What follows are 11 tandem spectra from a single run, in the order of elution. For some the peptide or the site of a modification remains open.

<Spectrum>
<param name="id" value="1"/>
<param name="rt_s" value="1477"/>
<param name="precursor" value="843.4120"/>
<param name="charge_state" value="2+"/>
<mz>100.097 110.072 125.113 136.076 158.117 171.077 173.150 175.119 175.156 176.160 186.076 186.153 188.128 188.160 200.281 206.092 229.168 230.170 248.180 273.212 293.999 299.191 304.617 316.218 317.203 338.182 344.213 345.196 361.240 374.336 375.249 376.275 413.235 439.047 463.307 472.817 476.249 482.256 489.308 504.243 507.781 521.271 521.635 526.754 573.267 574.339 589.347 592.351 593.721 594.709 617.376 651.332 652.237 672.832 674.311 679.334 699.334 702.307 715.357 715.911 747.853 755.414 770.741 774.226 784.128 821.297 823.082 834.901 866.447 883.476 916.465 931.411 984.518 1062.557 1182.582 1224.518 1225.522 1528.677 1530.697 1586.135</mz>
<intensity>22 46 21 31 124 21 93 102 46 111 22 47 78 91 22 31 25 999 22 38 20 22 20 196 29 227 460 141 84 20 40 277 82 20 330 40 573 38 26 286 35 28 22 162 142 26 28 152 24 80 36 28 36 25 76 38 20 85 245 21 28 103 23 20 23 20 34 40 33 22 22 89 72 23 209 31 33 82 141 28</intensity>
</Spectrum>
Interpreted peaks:
| m/z | ion |
|---|---|
| 376.275 | y1 |
| 463.307 | y2 |
| 592.351 | y3 |
| 755.414 | y4 |
| 883.476 | y5 |
| 984.518 | y6 |
| 1182.582 | y8 |
| 344.213 | b1 |
| 504.243 | b2 |
| 573.267 | b3 |
| 702.307 | b4 |
| 931.411 | b6 |
| 574.339 | y3-H2O |
| 866.447 | y5-NH3 |
| 316.218 | a1 |
| 476.249 | a2 |
| 674.311 | a4 |
| 834.901 | precursor-NH3(2+) |
| 136.076 | imm(Y) |
| 230.170 | tag ion |
Potential peptides:
  (tmt)-NC(cam)S(-h2o)ETQYESK(tmt) (85%)
  something unlisted (15%)
Elemental formula: C65[13C]8H114N16[15N]2O25S

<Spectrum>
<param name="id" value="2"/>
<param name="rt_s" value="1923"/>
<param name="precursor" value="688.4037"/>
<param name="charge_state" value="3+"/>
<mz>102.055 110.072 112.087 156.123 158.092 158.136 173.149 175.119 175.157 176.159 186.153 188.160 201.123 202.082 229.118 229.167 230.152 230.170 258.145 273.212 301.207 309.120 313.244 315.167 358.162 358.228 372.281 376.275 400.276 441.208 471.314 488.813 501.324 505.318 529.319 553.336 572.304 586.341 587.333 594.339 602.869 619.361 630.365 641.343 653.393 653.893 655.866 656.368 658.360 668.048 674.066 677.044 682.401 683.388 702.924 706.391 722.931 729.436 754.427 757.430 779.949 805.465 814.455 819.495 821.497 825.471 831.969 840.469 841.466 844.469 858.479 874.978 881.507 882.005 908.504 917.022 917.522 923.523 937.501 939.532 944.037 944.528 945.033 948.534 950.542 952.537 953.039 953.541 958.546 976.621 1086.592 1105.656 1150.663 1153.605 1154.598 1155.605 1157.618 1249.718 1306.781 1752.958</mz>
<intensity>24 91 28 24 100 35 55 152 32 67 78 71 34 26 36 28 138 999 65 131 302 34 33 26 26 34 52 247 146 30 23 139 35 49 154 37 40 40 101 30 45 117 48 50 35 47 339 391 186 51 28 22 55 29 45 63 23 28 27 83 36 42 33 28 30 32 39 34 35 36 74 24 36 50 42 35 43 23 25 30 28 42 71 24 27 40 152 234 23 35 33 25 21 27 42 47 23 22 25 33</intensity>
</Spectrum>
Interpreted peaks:
| m/z | ion |
|---|---|
| 376.275 | y1 |
| 505.318 | y2 |
| 619.361 | y3 |
| 976.621 | y4 |
| 488.813 | y4(2+) |
| 1105.656 | y5 |
| 553.336 | y5(2+) |
| 602.869 | y6(2+) |
| 653.393 | y7(2+) |
| 702.924 | y8(2+) |
| 831.969 | y10(2+) |
| 881.507 | y11(2+) |
| 301.207 | b1 |
| 400.276 | b2 |
| 529.319 | b3 |
| 658.360 | b4 |
| 757.430 | b5 |
| 858.479 | b6 |
| 1086.592 | b8 |
| 840.469 | b6-H2O |
| 939.532 | b7-H2O |
| 273.212 | a1 |
| 372.281 | a2 |
| 501.324 | a3 |
| 630.365 | a4 |
| 729.436 | a5 |
| 682.401 | precursor-NH3(3+) |
| 358.162 | int VEE |
| 102.055 | imm(E) |
| 230.170 | tag ion |
| 653.893 | y7(2+) M+1 |
| 841.466 | b6-H2O M+1 |
| 882.005 | y11(2+) M+1 |
Potential peptides:
  (tmt)-AVEEVTVEK(tmt)NEK(tmt) picked at isotope +1 (99%)
Elemental formula: C82[13C]12H159N18[15N]3O29

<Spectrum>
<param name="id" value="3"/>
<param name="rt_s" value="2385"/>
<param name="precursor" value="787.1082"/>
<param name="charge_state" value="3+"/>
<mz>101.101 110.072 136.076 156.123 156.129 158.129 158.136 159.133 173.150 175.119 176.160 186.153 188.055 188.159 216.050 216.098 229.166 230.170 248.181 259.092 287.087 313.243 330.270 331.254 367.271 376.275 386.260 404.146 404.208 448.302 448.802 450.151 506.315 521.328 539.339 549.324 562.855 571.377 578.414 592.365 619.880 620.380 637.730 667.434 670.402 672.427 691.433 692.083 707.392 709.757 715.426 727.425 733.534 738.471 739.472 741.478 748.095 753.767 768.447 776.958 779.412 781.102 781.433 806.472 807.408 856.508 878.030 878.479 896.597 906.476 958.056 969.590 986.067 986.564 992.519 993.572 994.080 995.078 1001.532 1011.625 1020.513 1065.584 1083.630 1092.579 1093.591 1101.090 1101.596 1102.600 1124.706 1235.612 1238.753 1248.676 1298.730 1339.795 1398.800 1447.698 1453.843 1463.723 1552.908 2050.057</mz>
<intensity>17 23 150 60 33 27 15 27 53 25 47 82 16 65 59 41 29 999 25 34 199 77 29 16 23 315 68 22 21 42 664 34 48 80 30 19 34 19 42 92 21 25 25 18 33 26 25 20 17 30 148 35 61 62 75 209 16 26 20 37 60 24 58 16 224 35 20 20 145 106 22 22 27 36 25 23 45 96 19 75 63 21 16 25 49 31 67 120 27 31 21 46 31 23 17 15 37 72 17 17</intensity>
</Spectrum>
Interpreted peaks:
| m/z | ion |
|---|---|
| 376.275 | y1 |
| 733.534 | y2 |
| 367.271 | y2(2+) |
| 896.597 | y3 |
| 448.802 | y3(2+) |
| 1011.625 | y4 |
| 506.315 | y4(2+) |
| 1124.706 | y5 |
| 562.855 | y5(2+) |
| 1238.753 | y6 |
| 619.880 | y6(2+) |
| 1339.795 | y7 |
| 670.402 | y7(2+) |
| 1453.843 | y8 |
| 727.425 | y8(2+) |
| 1552.908 | y9 |
| 776.958 | y9(2+) |
| 807.408 | b4 |
| 404.208 | b4(2+) |
| 906.476 | b5 |
| 1020.513 | b6 |
| 1235.612 | b8 |
| 1463.723 | b10 |
| 992.519 | b12(2+) |
| 768.447 | y9-NH3(2+) |
| 779.412 | a4 |
| 878.479 | a5 |
| 781.102 | precursor-H2O(3+) |
| 781.433 | precursor-NH3(3+) |
| 136.076 | imm(Y) |
| 230.170 | tag ion |
| 620.380 | y6(2+) M+1 |
Potential peptides:
  (tmt)-DAYK(succ)VNTNLDYK(tmt)K(tmt) (80%)
  something unlisted (20%)

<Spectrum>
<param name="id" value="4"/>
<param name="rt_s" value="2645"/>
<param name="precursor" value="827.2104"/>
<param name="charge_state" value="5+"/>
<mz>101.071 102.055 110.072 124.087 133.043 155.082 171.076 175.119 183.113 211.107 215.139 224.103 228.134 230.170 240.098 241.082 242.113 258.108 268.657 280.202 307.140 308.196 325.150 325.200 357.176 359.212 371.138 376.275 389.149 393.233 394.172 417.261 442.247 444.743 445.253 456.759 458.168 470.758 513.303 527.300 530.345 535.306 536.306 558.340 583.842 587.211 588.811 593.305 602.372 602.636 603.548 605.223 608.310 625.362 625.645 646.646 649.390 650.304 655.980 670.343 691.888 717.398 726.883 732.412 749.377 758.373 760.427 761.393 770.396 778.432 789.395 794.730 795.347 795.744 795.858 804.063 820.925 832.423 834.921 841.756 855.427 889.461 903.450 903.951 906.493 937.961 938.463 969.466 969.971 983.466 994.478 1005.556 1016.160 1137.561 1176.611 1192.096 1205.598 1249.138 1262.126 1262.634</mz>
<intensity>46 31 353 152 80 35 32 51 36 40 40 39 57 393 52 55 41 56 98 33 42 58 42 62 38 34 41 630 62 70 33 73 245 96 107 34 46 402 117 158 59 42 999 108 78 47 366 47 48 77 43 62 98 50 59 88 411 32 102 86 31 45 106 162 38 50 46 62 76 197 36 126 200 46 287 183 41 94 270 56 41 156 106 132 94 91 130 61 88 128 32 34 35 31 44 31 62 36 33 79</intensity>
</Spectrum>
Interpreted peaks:
| m/z | ion |
|---|---|
| 376.275 | y1 |
| 536.306 | y2 |
| 268.657 | y2(2+) |
| 649.390 | y3 |
| 325.200 | y3(2+) |
| 778.432 | y4 |
| 906.493 | y5 |
| 1005.556 | y6 |
| 359.212 | b1 |
| 1176.611 | b6 |
| 588.811 | b6(2+) |
| 670.343 | b7(2+) |
| 726.883 | b8(2+) |
| 770.396 | b9(2+) |
| 834.921 | b10(2+) |
| 903.450 | b11(2+) |
| 602.636 | b11(3+) |
| 983.466 | b12(2+) |
| 655.980 | b12(3+) |
| 758.373 | b15(3+) |
| 1205.598 | b16(2+) |
| 804.063 | b16(3+) |
| 1262.126 | b17(2+) |
| 841.756 | b17(3+) |
| 760.427 | y4-H2O |
| 889.461 | y5-NH3 |
| 444.743 | y5-H2O(2+) |
| 171.076 | int P(ox)G |
| 228.134 | int VQ |
| 240.098 | int QE-H2O |
| 258.108 | int QE |
| 308.196 | int PPL |
| 357.176 | int EVQ |
| 389.149 | int P(ox)GSM |
| 445.253 | int PPLH |
| 558.340 | int PPLHI |
| 605.223 | int P(ox)GSMSE |
| 101.071 | imm(Q) |
| 102.055 | imm(E) |
| 110.072 | imm(H) |
| 133.043 | imm(C(cam)) |
| 230.170 | tag ion |
| 903.951 | b11(2+) M+1 |
| 1262.634 | b17(2+) M+1 |
Potential peptides:
  (tmt)-ESEK(tmt)EN(deam)YLSEHC(cam)PPLHIP(ox)GSMSEVQELC(cam)K(tmt) (60%)
  (tmt)-ESEK(tmt)EN(deam)YLSEHC(cam)PPLHIPGSM(ox)SEVQELC(cam)K(tmt) (35%)

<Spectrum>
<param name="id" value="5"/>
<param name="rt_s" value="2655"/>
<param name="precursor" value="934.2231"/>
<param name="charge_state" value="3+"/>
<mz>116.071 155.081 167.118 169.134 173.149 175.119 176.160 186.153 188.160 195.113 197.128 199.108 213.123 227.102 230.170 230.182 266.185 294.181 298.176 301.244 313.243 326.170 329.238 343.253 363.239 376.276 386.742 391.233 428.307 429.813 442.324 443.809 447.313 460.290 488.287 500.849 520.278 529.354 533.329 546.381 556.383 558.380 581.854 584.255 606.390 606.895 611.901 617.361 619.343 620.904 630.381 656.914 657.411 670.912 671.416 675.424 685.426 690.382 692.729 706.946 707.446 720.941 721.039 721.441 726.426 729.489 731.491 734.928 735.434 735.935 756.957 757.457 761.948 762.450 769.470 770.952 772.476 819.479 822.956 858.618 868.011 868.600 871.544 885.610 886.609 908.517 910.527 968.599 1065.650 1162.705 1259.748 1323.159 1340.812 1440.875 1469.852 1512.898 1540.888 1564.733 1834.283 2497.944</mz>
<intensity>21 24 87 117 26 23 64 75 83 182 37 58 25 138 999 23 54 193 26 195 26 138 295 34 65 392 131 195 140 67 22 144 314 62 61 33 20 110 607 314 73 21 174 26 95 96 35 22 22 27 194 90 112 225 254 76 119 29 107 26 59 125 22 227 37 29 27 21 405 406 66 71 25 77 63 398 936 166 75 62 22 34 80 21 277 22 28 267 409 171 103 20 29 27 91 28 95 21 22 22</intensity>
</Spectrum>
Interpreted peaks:
| m/z | ion |
|---|---|
| 376.276 | y1 |
| 447.313 | y2 |
| 546.381 | y3 |
| 675.424 | y4 |
| 772.476 | y5 |
| 386.742 | y5(2+) |
| 871.544 | y6 |
| 968.599 | y7 |
| 1065.650 | y8 |
| 533.329 | y8(2+) |
| 1162.705 | y9 |
| 581.854 | y9(2+) |
| 1259.748 | y10 |
| 630.381 | y10(2+) |
| 329.238 | b1 |
| 428.307 | b2 |
| 529.354 | b3 |
| 886.609 | b4 |
| 443.809 | b4(2+) |
| 606.390 | b6(2+) |
| 1340.812 | b7 |
| 670.912 | b7(2+) |
| 1469.852 | b8 |
| 735.434 | b8(2+) |
| 1540.888 | b9 |
| 770.952 | b9(2+) |
| 819.479 | b10(2+) |
| 868.011 | b11(2+) |
| 657.411 | y4-H2O |
| 868.600 | b4-H2O |
| 726.426 | b8-H2O(2+) |
| 761.948 | b9-H2O(2+) |
| 301.244 | a1 |
| 858.618 | a4 |
| 1512.898 | a9 |
| 167.118 | int PP-CO |
| 169.134 | int PV-CO |
| 195.113 | int PP |
| 197.128 | int PV |
| 199.108 | int PE-CO |
| 227.102 | int PE |
| 294.181 | int PPV |
| 298.176 | int PK(succ)-CO |
| 326.170 | int PK(succ) |
| 391.233 | int PPPV |
| 488.287 | int PPPPV |
| 520.278 | int PPVPE |
| 558.380 | int VTK(tmt) |
| 584.255 | int PK(succ)EE |
| 619.343 | int PPVPEV |
| 230.170 | tag ion |
| 606.895 | b6(2+) M+1 |
| 671.416 | b7(2+) M+1 |
| 735.935 | b8(2+) M+1 |
| 762.450 | b9-H2O(2+) M+1 |
Potential peptides:
  (tmt)-VVTK(tmt)PK(succ)EEAPPPPVPEVAK(tmt) picked at isotope +1 (90%)
Elemental formula: C121[13C]12H218N25[15N]3O36

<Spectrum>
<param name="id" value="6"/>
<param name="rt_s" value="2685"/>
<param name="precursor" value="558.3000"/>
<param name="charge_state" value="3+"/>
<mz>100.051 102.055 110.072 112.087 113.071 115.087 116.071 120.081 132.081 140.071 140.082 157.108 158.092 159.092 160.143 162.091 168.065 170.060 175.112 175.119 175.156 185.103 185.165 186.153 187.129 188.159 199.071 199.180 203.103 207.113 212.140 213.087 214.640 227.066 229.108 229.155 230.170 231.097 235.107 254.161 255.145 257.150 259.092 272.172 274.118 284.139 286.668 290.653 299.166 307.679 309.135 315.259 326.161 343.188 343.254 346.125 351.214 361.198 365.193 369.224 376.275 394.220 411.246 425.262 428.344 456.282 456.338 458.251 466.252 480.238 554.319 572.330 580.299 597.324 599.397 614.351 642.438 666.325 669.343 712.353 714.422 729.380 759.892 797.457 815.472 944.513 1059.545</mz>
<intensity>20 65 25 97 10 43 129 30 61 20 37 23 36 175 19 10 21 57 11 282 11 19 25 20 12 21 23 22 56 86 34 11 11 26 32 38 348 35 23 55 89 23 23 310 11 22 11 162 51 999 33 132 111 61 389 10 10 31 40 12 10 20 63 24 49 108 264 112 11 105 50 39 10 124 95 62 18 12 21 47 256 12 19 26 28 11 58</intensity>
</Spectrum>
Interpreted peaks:
| m/z | ion |
|---|---|
| 175.119 | y1 |
| 272.172 | y2 |
| 214.640 | y3(2+) |
| 614.351 | y4 |
| 307.679 | y4(2+) |
| 729.380 | y5 |
| 365.193 | y5(2+) |
| 480.238 | y7(2+) |
| 343.254 | b1 |
| 456.338 | b2 |
| 599.397 | b3 |
| 714.422 | b4 |
| 815.472 | b5 |
| 944.513 | b6 |
| 1059.545 | b7 |
| 157.108 | y1-H2O |
| 158.092 | y1-NH3 |
| 254.161 | y2-H2O |
| 255.145 | y2-NH3 |
| 411.246 | y3-NH3 |
| 597.324 | y4-NH3 |
| 299.166 | y4-NH3(2+) |
| 712.353 | y5-NH3 |
| 797.457 | b5-H2O |
| 315.259 | a1 |
| 428.344 | a2 |
| 203.103 | int TE-CO |
| 213.087 | int TE-H2O |
| 229.155 | int IE(me)-CO |
| 231.097 | int TE |
| 257.150 | int IE(me) |
| 259.092 | int E(me)D |
| 343.188 | int WR |
| 346.125 | int DTE |
| 102.055 | imm(E) |
| 112.087 | imm(R-NH3) |
| 159.092 | imm(W) |
| 230.170 | tag ion |
Potential peptides:
  (tmt)-LIE(me)DTEDWRPR (90%)
Elemental formula: C71[13C]4H118N19[15N]O23

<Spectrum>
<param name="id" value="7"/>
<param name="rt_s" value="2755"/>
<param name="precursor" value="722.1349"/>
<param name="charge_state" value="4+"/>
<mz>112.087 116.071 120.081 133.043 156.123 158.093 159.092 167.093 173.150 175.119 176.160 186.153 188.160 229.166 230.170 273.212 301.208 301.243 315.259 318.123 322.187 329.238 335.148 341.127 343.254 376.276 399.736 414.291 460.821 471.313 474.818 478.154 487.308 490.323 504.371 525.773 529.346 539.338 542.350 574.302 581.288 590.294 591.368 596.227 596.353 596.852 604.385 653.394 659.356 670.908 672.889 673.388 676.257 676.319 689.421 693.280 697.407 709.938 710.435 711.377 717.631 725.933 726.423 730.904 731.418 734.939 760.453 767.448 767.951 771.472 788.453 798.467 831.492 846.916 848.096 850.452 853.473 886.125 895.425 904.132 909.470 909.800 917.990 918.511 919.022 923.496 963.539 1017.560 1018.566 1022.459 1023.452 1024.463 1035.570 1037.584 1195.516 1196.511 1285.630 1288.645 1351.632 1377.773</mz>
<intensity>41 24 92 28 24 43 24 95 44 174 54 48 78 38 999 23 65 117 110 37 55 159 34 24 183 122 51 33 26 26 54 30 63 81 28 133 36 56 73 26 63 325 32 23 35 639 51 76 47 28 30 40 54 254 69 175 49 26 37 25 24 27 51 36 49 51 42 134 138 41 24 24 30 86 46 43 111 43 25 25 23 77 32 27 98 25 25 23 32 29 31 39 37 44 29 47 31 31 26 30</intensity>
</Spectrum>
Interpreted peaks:
| m/z | ion |
|---|---|
| 175.119 | y1 |
| 335.148 | y2 |
| 596.227 | y4 |
| 693.280 | y5 |
| 525.773 | y6(2+) |
| 590.294 | y7(2+) |
| 1351.632 | y9 |
| 676.319 | y9(2+) |
| 846.916 | y12(2+) |
| 848.096 | y17(3+) |
| 343.254 | b1 |
| 490.323 | b2 |
| 591.368 | b3 |
| 474.818 | b4(2+) |
| 539.338 | b5(2+) |
| 596.852 | b6(2+) |
| 653.394 | b7(2+) |
| 709.938 | b8(2+) |
| 767.448 | b9(2+) |
| 853.473 | b11(2+) |
| 917.990 | b12(2+) |
| 731.418 | b13(3+) |
| 904.132 | b17(3+) |
| 158.093 | y1-NH3 |
| 318.123 | y2-NH3 |
| 478.154 | y3-NH3 |
| 676.257 | y5-NH3 |
| 581.288 | y7-H2O(2+) |
| 895.425 | y13-H2O(2+) |
| 315.259 | a1 |
| 717.631 | precursor-NH3(4+) |
| 487.308 | int K(tmt)E |
| 659.356 | int GDEK(tmt) |
| 112.087 | imm(R-NH3) |
| 120.081 | imm(F) |
| 133.043 | imm(C(cam)) |
| 230.170 | tag ion |
| 710.435 | b8(2+) M+1 |
| 767.951 | b9(2+) M+1 |
Potential peptides:
  (tmt)-LFTK(tmt)EDILDGDEK(tmt)PTC(cam)C(cam)R picked at isotope +1 (99%)
Elemental formula: C116[13C]12H209N28[15N]3O39S2

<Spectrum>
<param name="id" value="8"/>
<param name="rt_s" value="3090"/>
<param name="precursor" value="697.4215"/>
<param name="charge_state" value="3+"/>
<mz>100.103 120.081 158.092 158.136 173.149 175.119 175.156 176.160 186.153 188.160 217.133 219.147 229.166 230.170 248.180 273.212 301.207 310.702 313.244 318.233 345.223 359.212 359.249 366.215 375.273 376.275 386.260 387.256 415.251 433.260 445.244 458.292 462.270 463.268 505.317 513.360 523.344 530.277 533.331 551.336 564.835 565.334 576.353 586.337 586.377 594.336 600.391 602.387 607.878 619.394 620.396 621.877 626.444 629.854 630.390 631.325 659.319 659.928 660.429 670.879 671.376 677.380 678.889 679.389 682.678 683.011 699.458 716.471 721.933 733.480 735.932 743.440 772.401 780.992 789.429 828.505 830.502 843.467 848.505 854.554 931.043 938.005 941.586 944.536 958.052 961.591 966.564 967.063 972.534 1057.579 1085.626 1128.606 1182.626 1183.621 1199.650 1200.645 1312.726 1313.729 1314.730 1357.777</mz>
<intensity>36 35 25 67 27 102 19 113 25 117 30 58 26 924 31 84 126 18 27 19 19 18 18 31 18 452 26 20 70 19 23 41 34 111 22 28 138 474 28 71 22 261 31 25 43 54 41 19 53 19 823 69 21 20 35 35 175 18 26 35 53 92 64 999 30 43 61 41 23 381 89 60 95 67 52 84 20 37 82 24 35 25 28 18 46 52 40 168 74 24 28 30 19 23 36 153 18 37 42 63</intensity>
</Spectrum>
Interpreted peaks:
| m/z | ion |
|---|---|
| 376.275 | y1 |
| 523.344 | y2 |
| 620.396 | y3 |
| 310.702 | y3(2+) |
| 733.480 | y4 |
| 848.505 | y5 |
| 961.591 | y6 |
| 659.928 | y7(2+) |
| 716.471 | y8(2+) |
| 780.992 | y9(2+) |
| 301.207 | b1 |
| 415.251 | b2 |
| 530.277 | b3 |
| 659.319 | b4 |
| 772.401 | b5 |
| 565.334 | b6(2+) |
| 621.877 | b7(2+) |
| 1357.777 | b8 |
| 679.389 | b8(2+) |
| 735.932 | b9(2+) |
| 359.249 | y1-NH3 |
| 602.387 | y3-H2O |
| 830.502 | y5-H2O |
| 670.879 | b8-NH3(2+) |
| 273.212 | a1 |
| 387.256 | a2 |
| 631.325 | a4 |
| 586.377 | int K(tmt)ID |
| 600.391 | int Q(deam)LK(tmt) |
| 699.458 | int LK(tmt)ID |
| 120.081 | imm(F) |
| 230.170 | tag ion |
| 660.429 | y7(2+) M+1 |
| 671.376 | b8-NH3(2+) M+1 |
Potential peptides:
  (tmt)-ANDQ(deam)LK(tmt)IDIPFK(tmt) (99%)
Elemental formula: C88[13C]12H163N18[15N]3O26

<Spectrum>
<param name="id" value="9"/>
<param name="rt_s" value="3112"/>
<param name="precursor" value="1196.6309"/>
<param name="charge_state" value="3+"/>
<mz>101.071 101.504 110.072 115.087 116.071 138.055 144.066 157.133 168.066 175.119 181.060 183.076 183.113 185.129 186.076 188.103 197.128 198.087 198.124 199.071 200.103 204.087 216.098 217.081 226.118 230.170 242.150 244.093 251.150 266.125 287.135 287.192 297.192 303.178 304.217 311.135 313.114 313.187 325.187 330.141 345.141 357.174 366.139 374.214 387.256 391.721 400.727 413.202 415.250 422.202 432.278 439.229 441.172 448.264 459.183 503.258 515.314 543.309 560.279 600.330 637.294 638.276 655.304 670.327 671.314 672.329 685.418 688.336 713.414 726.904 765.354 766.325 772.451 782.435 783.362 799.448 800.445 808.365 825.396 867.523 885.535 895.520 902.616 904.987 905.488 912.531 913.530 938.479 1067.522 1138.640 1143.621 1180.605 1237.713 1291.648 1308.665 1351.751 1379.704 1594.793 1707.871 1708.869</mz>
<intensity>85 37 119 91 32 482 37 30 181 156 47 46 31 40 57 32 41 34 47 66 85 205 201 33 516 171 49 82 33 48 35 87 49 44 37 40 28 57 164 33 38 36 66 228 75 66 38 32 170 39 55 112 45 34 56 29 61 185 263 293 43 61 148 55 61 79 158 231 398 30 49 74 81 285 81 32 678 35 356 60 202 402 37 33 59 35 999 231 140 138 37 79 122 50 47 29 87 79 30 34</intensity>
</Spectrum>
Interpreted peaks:
| m/z | ion |
|---|---|
| 175.119 | y1 |
| 303.178 | y2 |
| 374.214 | y3 |
| 503.258 | y4 |
| 560.279 | y5 |
| 688.336 | y6 |
| 825.396 | y7 |
| 413.202 | y7(2+) |
| 938.479 | y8 |
| 1067.522 | y9 |
| 1180.605 | y10 |
| 1308.665 | y11 |
| 1379.704 | y12 |
| 1594.793 | y14 |
| 1707.871 | y15 |
| 287.192 | b1 |
| 415.250 | b2 |
| 543.309 | b3 |
| 600.330 | b4 |
| 713.414 | b5 |
| 800.445 | b6 |
| 913.530 | b7 |
| 1138.640 | b9 |
| 1237.713 | b10 |
| 1351.751 | b11 |
| 670.327 | y6-H2O |
| 671.314 | y6-NH3 |
| 808.365 | y7-NH3 |
| 1291.648 | y11-NH3 |
| 782.435 | b6-H2O |
| 895.520 | b7-H2O |
| 387.256 | a2 |
| 515.314 | a3 |
| 685.418 | a5 |
| 772.451 | a6 |
| 885.535 | a7 |
| 157.133 | int LA-CO |
| 185.129 | int LA |
| 188.103 | int NT-CO |
| 198.087 | int NT-H2O |
| 198.124 | int PQ-CO |
| 199.071 | int TD-H2O |
| 200.103 | int QA |
| 216.098 | int NT |
| 217.081 | int TD |
| 226.118 | int PQ |
| 242.150 | int QL |
| 244.093 | int DQ |
| 251.150 | int IH |
| 266.125 | int HQ |
| 287.135 | int SQA |
| 313.187 | int QLA |
| 325.187 | int PQV |
| 345.141 | int TDQ |
| 357.174 | int DQL |
| 439.229 | int PQVN |
| 459.183 | int NTDQ |
| 655.304 | int PQVNTD |
| 101.071 | imm(Q) |
| 110.072 | imm(H) |
| 230.170 | tag ion |
| 1708.869 | y15 M+1 |
Potential peptides:
  (tmt)-GQQGLSLPQVNTDQLALSQAQLEIHQGEAQR picked at isotope +1 (99%)
Elemental formula: C149[13C]4H253N46[15N]O52

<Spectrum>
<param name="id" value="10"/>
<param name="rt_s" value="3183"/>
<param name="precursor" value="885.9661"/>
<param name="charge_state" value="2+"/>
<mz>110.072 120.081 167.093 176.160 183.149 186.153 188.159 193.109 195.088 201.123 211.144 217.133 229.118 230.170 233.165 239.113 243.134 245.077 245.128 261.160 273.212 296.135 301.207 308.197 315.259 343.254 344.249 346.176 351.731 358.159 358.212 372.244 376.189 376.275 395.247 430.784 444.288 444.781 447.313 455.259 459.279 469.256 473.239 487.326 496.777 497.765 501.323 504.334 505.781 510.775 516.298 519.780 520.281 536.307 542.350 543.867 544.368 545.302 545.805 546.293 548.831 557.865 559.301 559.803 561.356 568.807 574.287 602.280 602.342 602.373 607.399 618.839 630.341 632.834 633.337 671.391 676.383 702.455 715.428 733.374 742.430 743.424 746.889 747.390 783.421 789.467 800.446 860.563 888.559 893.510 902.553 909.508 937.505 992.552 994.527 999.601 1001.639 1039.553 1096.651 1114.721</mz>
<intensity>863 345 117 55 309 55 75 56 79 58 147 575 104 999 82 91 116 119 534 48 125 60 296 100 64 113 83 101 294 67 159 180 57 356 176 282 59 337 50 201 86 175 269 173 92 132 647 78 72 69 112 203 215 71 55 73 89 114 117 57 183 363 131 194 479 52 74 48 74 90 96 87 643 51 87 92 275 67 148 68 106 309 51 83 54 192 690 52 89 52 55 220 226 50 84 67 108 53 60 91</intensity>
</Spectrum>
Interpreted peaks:
| m/z | ion |
|---|---|
| 733.374 | y6 |
| 301.207 | b1 |
| 372.244 | b2 |
| 459.279 | b3 |
| 516.298 | b4 |
| 630.341 | b5 |
| 743.424 | b6 |
| 800.446 | b7 |
| 937.505 | b8 |
| 469.256 | b8(2+) |
| 519.780 | b9(2+) |
| 243.134 | y2-H2O |
| 358.159 | y3-H2O |
| 783.421 | b7-NH3 |
| 510.775 | b9-H2O(2+) |
| 559.301 | b10-H2O(2+) |
| 632.834 | b11-H2O(2+) |
| 746.889 | b13-H2O(2+) |
| 273.212 | a1 |
| 344.249 | a2 |
| 602.342 | a5 |
| 715.428 | a6 |
| 909.508 | a8 |
| 296.135 | int GHT |
| 346.176 | int TPF |
| 358.212 | int PFL |
| 376.189 | int FLD |
| 473.239 | int PFLD |
| 602.280 | int PFLDE |
| 110.072 | imm(H) |
| 120.081 | imm(F) |
| 230.170 | tag ion |
| 520.281 | b9(2+) M+1 |
| 747.390 | b13-H2O(2+) M+1 |
Potential peptides:
  (tmt)-AASGNLGHTPFLDEL (99%)
Elemental formula: C76[13C]4H124N19[15N]O25

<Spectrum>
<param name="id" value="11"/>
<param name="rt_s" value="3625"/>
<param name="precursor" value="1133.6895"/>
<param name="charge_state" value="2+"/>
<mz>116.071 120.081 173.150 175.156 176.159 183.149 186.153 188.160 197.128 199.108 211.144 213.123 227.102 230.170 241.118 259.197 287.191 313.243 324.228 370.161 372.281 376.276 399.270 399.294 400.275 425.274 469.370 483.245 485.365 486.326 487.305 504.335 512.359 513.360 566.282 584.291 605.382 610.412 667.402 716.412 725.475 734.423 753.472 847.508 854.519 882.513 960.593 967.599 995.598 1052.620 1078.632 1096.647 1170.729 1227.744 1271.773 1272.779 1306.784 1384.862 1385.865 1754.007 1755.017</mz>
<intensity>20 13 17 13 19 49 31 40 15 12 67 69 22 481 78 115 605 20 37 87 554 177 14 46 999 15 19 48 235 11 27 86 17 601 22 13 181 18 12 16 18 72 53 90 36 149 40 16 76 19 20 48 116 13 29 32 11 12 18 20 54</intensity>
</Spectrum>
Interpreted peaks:
| m/z | ion |
|---|---|
| 376.276 | y1 |
| 504.335 | y2 |
| 605.382 | y3 |
| 734.423 | y4 |
| 847.508 | y5 |
| 960.593 | y6 |
| 1170.729 | y8 |
| 1271.773 | y9 |
| 1384.862 | y10 |
| 1754.007 | y13 |
| 287.191 | b1 |
| 400.275 | b2 |
| 513.360 | b3 |
| 610.412 | b4 |
| 753.472 | b5 |
| 882.513 | b6 |
| 995.598 | b7 |
| 1096.647 | b8 |
| 1306.784 | b10 |
| 486.326 | y2-H2O |
| 487.305 | y2-NH3 |
| 716.412 | y4-H2O |
| 1078.632 | b8-H2O |
| 259.197 | a1 |
| 372.281 | a2 |
| 485.365 | a3 |
| 725.475 | a5 |
| 854.519 | a6 |
| 967.599 | a7 |
| 183.149 | int LP-CO |
| 199.108 | int TP |
| 211.144 | int LP |
| 213.123 | int PE(me)-CO |
| 241.118 | int PE(me) |
| 324.228 | int LLP |
| 370.161 | int PE(me)E |
| 425.274 | int LTPL |
| 483.245 | int LPE(me)E |
| 584.291 | int PE(me)ELT |
| 667.402 | int PLILET |
| 230.170 | tag ion |
| 1272.779 | y9 M+1 |
| 1385.865 | y10 M+1 |
Potential peptides:
  (tmt)-GLLPE(me)ELTPLILETQK(tmt) (90%)
Elemental formula: C99[13C]8H182N20[15N]2O30

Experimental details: Organism: Mus musculus. Recorded for this sample: strain: C57BL/6 background; material: tibialis anterior muscle; health: mixed: healthy and Duchenne muscular dystrophy models; multiplexed genotypes: wild type, mdx, mdx52 (3 mice each); fraction: IEF fraction 52. Digestion enzyme: trypsin. Acquisition details: instrument Q Exactive, fragmentation HCD.